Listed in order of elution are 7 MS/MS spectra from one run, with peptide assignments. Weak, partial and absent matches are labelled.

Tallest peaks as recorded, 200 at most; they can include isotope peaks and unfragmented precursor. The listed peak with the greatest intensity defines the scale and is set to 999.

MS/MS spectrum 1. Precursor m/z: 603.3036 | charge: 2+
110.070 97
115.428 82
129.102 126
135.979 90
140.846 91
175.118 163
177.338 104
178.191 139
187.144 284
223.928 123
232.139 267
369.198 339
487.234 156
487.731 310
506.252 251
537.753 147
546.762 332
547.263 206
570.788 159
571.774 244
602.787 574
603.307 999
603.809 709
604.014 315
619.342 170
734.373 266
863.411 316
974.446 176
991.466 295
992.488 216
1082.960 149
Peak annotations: imm. H 110.070, y1 175.118, a2 187.144, y2 232.139, y3 369.198, y8-18^2 487.234, b8^2 487.731, y4 506.252, y9-18^2 537.753, y9^2 546.762, y9^2+i 547.263, precursor^2 603.307, precursor^2+i 603.809, y5 619.342, y6 734.373, y7 863.411, y8-17 974.446, y8 991.466
Possible sequences:
* LTQEDLHHGR (near certain, 99%)
Formula: C50H80N18O17
Explained intensity: 69%
Backbone bonds with an ion: 9 of 9
Source protein: Sodium/hydrogen exchanger 8 (SLC9A8, Q9Y2E8)
Organism: Homo sapiens

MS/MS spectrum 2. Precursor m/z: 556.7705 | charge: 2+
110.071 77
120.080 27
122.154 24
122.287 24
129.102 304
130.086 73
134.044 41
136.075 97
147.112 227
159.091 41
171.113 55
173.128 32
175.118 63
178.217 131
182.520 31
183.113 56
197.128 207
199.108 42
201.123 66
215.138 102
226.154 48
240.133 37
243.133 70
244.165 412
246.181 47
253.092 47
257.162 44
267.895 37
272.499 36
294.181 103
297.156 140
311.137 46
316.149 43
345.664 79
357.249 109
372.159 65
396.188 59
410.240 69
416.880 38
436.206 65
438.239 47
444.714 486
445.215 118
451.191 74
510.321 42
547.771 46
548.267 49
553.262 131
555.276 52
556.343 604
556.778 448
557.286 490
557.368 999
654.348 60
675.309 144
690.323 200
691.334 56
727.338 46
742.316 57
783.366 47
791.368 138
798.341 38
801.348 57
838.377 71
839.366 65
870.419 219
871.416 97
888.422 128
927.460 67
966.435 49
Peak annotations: imm. H 110.071, y1-18 129.102, y1-17 130.086, imm. Y 136.075, y1 147.112, int PT-28 171.113, a2 197.128, int PT 199.108, int HD 253.092, y2-18 257.162, a3 294.181, y5^2 345.664, y6^2 396.188, y3 438.239, y7^2 444.714, y7^2+i 445.215, int PTHD 451.191, precursor-18^2 547.771, y4 553.262, b6 675.309, y5 690.323, int PTHDYQ 742.316, y6 791.368, b7 838.377, y7-18 870.419, y7-18+i 871.416, y7 888.422, b8 966.435
Possible sequences:
* (pyro)-QIPTHDYQK (near certain, 99%)
Formula: C50H73N13O16
Explained intensity: 40%
Backbone bonds with an ion: 7 of 8
Source protein: E3 ubiquitin-protein ligase RNF167 (RNF167, Q9H6Y7)
Organism: Homo sapiens

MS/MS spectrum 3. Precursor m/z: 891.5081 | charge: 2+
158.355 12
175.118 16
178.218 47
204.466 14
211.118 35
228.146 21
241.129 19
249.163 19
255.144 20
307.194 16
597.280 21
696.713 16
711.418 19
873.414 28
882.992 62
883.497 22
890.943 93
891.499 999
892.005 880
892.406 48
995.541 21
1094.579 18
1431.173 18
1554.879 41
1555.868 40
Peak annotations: y1 175.118, b2-17 211.118, b2 228.146, y2-17 255.144, b3-18 307.194, b13-18^2 711.418, precursor-17^2 882.992, precursor-17^2+i 883.497, y9 995.541, y10 1094.579, y14 1554.879
Possible sequences:
* ARPILHVSHEVSIAPR (very likely, 90%)
Formula: C79H132N26O21
Explained intensity: 11%
Backbone bonds with an ion: 4 of 15
Source protein: Integrin alpha-7 (ITGA7, Q13683)
Organism: Homo sapiens

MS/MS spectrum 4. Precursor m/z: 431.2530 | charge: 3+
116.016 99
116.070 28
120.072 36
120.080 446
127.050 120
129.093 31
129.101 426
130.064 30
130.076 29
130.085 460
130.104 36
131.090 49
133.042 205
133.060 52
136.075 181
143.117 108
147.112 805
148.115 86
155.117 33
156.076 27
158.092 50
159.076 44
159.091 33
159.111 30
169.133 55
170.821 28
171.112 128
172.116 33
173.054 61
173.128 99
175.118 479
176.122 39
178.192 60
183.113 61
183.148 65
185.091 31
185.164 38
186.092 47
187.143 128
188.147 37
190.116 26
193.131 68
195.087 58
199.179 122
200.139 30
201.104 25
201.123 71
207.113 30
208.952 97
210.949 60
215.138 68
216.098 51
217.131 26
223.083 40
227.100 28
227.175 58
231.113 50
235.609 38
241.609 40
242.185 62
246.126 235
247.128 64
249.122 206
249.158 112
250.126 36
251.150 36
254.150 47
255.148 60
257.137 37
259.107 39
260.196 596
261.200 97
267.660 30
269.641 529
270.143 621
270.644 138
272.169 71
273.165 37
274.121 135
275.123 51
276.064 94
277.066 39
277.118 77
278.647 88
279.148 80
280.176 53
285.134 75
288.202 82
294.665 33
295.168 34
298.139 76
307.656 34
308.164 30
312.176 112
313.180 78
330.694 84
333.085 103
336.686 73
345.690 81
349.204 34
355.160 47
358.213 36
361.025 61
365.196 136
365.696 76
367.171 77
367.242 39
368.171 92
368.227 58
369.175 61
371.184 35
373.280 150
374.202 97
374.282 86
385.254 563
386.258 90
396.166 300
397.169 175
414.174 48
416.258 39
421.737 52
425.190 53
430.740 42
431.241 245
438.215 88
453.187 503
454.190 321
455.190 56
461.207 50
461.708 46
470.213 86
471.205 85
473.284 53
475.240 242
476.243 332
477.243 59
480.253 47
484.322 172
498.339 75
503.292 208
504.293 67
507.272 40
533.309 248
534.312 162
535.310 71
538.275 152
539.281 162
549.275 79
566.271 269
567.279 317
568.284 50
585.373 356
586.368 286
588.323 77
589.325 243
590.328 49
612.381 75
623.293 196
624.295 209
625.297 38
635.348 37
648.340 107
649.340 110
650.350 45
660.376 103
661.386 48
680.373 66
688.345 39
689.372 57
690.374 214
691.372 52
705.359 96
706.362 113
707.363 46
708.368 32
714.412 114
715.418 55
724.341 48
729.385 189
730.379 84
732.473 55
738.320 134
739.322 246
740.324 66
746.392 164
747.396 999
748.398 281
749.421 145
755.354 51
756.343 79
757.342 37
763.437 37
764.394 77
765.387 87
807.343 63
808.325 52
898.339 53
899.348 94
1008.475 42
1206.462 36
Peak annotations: y1-17 158.092, y1 175.118, y1+i 176.122, y3^2 193.131, y2 288.202, b3 367.171, y3-18 367.242, y3-17 368.227, y3 385.254, y3+i 386.258, b4 480.253, y4 484.322, b5-18 549.275, y5 612.381, b6 680.373
Possible sequences:
* TQHLSLQVPLR (very likely, 90%)
Formula: C57H98N18O16
Explained intensity: 9%
Backbone bonds with an ion: 7 of 10
Source protein: Bridge-like lipid transfer protein family member 1 (BLTP1, Q2LD37)
Organism: Homo sapiens

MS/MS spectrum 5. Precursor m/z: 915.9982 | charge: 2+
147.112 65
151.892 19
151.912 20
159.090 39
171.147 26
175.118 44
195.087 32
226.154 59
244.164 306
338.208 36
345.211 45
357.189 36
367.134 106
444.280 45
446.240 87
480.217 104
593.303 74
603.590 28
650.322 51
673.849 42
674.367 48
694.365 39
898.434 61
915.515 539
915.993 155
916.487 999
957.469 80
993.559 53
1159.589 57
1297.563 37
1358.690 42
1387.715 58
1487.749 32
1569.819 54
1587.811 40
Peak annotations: y1 147.112, y2-18 226.154, y2 244.164, b3 338.208, y3 345.211, y4 444.280, y12-17^2 674.367, b12^2 694.365, precursor^2 915.993, b8-18 957.469, y9 993.559, b10 1159.589, b12 1387.715, b14-18 1569.819, b14 1587.811
Possible sequences:
* (pyro)-QIIEQDKHALLDVTPK (very likely, 90%)
Formula: C82H135N21O26
Explained intensity: 32%
Backbone bonds with an ion: 7 of 15
Source protein: Tight junction protein 2 (TJP2, Q9UDY2)
Organism: Homo sapiens

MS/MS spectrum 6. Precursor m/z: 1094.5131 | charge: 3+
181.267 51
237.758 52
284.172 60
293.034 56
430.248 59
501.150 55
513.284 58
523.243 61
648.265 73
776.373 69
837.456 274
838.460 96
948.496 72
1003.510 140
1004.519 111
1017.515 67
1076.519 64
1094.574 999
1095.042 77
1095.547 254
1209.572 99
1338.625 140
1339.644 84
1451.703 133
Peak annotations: y2 284.172, y5 513.284, y8 837.456, y8+i 838.460, y9-17 948.496, y11 1209.572, y12 1338.625, y13 1451.703
Possible sequences:
* NDQNNC(cam)PVKPC(cam)YLNILEDEQPLNSAAHK (toss-up, 60%)

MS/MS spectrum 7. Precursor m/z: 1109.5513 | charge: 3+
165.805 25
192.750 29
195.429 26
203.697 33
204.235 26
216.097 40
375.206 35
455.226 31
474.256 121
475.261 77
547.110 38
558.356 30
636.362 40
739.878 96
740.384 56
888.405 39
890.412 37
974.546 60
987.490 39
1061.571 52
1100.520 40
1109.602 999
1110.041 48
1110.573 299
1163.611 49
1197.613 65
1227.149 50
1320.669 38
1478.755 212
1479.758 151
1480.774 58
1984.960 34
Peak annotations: b2 216.097, y15^2 739.878, y15^2+i 740.384, y9 888.405, y10 987.490, y12 1197.613, y27^2 1320.669, y15 1478.755, y15+i 1479.758, y15+2i 1480.774
Possible sequences:
* SQDGGELTSPALGLASHQVPPSPLVSANGPGEEK (toss-up, 60%)

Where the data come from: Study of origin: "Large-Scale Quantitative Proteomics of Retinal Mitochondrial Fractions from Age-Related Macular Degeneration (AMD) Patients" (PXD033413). Source species: Homo sapiens. Label-free quantitative proteomics of organelle (mitochondria)-enriched fractions of retinal pigment epithelium from human donor eyes, comparing donors without AMD (Minnesota Grading System stage 1) with donors with early AMD (stage 2). The aim is to find dysregulation of the RPE mitochondrial proteome during the transition from healthy aging to early AMD. The sample: material: retinal pigment epithelium, organelle-enriched fraction; clinical group: early AMD (Minnesota Grading System stage 2). Peptides were produced with trypsin as the protease. Acquired on Orbitrap Fusion Lumos.